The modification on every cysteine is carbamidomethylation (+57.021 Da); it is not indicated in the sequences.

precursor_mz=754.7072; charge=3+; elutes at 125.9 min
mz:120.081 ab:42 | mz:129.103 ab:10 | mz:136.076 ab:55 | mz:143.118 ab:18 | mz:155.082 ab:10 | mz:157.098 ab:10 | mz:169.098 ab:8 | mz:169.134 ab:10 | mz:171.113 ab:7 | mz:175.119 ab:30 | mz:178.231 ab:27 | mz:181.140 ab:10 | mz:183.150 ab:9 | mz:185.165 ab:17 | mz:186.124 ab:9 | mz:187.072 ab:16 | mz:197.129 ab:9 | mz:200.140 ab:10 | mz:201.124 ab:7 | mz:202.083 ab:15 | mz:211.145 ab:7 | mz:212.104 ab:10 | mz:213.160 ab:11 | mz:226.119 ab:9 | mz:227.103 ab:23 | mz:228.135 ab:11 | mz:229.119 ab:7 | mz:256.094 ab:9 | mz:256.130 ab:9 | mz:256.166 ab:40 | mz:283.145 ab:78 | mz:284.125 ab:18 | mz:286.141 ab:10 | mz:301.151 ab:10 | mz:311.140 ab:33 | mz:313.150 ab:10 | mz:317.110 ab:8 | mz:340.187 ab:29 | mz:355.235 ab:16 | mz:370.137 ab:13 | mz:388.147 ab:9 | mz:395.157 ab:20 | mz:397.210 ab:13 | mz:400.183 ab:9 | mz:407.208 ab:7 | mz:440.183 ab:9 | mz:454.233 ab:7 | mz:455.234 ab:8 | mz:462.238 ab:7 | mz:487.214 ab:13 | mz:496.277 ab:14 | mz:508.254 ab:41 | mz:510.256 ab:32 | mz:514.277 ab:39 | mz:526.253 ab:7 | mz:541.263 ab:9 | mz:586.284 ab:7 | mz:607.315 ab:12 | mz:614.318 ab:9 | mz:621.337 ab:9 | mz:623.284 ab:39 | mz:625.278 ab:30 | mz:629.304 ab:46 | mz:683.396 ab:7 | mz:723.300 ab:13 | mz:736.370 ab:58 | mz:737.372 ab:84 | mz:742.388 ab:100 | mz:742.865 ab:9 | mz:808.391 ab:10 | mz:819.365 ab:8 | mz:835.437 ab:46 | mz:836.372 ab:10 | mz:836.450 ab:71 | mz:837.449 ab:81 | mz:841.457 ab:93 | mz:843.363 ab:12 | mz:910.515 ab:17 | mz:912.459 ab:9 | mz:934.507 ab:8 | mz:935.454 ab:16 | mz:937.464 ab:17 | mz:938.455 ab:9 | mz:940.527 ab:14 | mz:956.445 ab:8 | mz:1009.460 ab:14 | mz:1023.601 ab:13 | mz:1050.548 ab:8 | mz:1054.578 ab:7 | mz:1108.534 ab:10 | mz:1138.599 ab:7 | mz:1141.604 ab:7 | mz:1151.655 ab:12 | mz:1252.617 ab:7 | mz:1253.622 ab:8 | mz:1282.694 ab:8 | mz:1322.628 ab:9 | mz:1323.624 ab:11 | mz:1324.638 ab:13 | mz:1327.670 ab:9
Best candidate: FYEGPELVADSNVVLDTTMR(+6.02)
How sure: 99%
Chemical formula: C93[13C]6H154N24O34S | Precursor mass error: +0.7 ppm | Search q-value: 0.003 | Organism: Homo sapiens | Stretches of unproven order: F1-Y2, G4-E6, L7-V8, A9-D10, T17-M19
Matched peaks:
y6	742.388
y7	841.457
a2	283.145
Y immonium	136.076
y5	629.304
F immonium	120.081
y4	514.277
b2	311.140
internal PEL	340.187
internal EGP	284.125
b8	935.454
y8	940.527
b6	723.300
internal GPEL	397.210
y1	181.140
internal VAD	286.141
internal SNV	301.151
y12	1327.670
b3	440.183
internal ADSN	388.147
internal DSN	317.110
y10	1141.604
y9	1054.578

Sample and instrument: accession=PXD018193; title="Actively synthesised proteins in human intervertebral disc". The sample is from Homo sapiens. The study examines newly synthesised proteins in human intervertebral disc tissue to compare young (scoliosis surgery) and aged degenerated discs. Nucleus pulposus and annulus fibrosus explants were cultured ex vivo with heavy arginine and lysine so that only newly made proteins carry the label. Disc explants cultured 7 days in hypoxia with Arg6/Lys4 SILAC medium; pulverised, GuHCl extraction, ethanol precipitation, TCEP/iodoacetamide, Trypsin/LysC digestion; nanoLC C18 50 cm, Orbitrap Fusion Lumos positive DDA HCD. Cleavage enzyme: trypsin. Acquisition details: instrument Orbitrap Fusion Lumos, fragmentation HCD.